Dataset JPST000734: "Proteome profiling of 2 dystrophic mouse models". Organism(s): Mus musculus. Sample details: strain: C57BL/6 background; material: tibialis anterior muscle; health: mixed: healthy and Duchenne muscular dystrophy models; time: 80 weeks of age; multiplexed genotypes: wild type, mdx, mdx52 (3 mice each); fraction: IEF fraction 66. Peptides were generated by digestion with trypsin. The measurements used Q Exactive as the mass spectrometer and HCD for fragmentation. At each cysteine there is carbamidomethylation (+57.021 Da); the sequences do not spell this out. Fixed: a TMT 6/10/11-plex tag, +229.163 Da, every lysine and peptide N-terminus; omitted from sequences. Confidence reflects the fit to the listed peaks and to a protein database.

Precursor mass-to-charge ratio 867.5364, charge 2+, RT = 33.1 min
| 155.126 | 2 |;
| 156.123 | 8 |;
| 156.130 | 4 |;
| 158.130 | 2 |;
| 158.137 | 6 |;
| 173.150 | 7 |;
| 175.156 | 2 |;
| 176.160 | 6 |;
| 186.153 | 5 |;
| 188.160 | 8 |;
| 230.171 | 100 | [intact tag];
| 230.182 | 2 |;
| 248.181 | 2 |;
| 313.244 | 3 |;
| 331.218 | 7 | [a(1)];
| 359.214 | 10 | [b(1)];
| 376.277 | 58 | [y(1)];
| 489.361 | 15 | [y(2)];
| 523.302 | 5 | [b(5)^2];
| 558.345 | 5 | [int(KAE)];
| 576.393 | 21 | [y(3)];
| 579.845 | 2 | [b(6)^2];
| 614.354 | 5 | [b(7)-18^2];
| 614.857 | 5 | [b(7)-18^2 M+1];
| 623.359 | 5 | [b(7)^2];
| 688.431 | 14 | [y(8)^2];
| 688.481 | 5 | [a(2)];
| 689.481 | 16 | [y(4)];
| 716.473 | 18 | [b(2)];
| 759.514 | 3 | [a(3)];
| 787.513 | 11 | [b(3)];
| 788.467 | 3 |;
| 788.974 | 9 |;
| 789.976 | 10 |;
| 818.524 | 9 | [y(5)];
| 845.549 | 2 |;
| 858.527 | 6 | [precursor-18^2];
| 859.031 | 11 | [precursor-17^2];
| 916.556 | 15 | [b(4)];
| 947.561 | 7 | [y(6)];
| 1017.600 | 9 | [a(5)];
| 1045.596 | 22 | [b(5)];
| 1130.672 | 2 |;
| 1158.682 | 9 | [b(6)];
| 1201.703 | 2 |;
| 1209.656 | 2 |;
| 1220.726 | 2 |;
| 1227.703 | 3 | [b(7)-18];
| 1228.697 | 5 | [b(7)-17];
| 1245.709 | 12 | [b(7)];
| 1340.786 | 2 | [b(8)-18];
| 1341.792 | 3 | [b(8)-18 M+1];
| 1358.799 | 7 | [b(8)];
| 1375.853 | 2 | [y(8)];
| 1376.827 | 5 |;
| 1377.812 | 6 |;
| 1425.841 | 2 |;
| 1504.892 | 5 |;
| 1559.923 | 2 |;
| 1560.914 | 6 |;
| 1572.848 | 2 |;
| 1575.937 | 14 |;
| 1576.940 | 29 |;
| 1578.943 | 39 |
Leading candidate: EKAEELSLK
How sure: 0.99
Elemental formula: C69[13C]12H139N14[15N]3O23
Monoisotopic mass: 1733.0543 Da
Precursor mass error: +2.3 ppm
Backbone bonds with an ion: 8 of 8
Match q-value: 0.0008
Protein match: Myomesin-1 (Myom1, Q62234)
Protein positions: 228-236
Protein's organism: Mus musculus
Observed mass: 1733.058 Da
Order not fixed by the main ion series: none